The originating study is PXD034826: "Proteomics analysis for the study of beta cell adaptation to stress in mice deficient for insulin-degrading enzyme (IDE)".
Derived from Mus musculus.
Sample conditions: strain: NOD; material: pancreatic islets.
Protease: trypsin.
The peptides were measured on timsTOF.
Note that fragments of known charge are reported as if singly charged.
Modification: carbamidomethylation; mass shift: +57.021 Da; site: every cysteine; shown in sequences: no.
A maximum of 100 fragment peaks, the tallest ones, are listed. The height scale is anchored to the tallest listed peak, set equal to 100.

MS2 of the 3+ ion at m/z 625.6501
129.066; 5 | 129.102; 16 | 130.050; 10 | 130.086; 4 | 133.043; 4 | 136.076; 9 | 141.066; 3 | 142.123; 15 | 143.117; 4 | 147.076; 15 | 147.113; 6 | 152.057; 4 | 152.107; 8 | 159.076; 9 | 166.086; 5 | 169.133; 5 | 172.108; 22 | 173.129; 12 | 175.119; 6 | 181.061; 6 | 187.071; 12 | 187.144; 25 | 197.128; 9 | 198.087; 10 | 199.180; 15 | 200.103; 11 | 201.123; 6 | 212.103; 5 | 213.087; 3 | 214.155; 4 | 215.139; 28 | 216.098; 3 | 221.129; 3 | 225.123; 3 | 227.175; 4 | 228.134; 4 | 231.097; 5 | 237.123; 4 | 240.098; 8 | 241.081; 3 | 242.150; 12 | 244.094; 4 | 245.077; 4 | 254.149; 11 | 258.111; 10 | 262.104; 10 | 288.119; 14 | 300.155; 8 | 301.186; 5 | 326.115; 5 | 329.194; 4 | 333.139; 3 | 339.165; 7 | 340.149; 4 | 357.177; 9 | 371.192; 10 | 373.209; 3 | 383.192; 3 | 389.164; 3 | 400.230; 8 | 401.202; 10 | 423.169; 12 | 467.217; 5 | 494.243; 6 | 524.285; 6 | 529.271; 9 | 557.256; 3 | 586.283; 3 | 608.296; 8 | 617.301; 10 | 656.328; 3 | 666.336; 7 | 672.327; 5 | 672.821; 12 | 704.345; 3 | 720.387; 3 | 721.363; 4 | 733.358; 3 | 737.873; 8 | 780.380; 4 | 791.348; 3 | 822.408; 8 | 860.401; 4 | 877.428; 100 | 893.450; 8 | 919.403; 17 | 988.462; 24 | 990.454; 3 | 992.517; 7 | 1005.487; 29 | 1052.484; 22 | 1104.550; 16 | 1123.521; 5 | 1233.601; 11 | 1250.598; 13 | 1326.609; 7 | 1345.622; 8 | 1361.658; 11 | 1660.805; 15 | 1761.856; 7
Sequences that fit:
1. LTGELQEVQPNHEAGPR [99%]
Modified residues: none | Chemical formula: C79H127N25O28 | Calculated mass: 1873.9282 Da | Intensity explained: 54% | Bonds covered: 14 of 16 | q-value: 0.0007 | From protein: Golgi integral membrane protein 4 (Golim4, Q8BXA1) | Protein positions: 248-264 | Precursor neutral mass: 1873.928 Da | Residues whose order the peaks leave open: G3-E4, G15-P16
Ions assigned: 129.066 internal-AG, 141.066 internal-TG-H2O, 159.076 internal-TG, 175.119 y1, 187.071 internal-GE, 187.144 a2, 197.128 b2-H2O, 212.103 internal-PN, 214.155 internal-LQ-CO, 215.139 b2, 228.134 internal-VQ, 242.150 internal-LQ, 254.149 b3-H2O, 288.119 internal-TGE, 300.155 internal-GEL, 329.194 y3, 339.165 internal-QEV-H2O, 357.177 internal-QEV, 371.192 internal-ELQ, 373.209 a4, 383.192 b4-H2O, 400.230 y4, 401.202 b4, 494.243 y9-H2O++, 529.271 y5, 608.296 y11-H2O++, 617.301 y11++, 666.336 y6, 672.327 y12-H2O++, 672.821 y12-NH3++, 737.873 y13++, 780.380 y7, 860.401 y8-NH3, 877.428 y8, 988.462 y9-NH3, 1005.487 y9, 1104.550 y10, 1233.601 y11, 1361.658 y12, 1660.805 y15, 1761.856 y16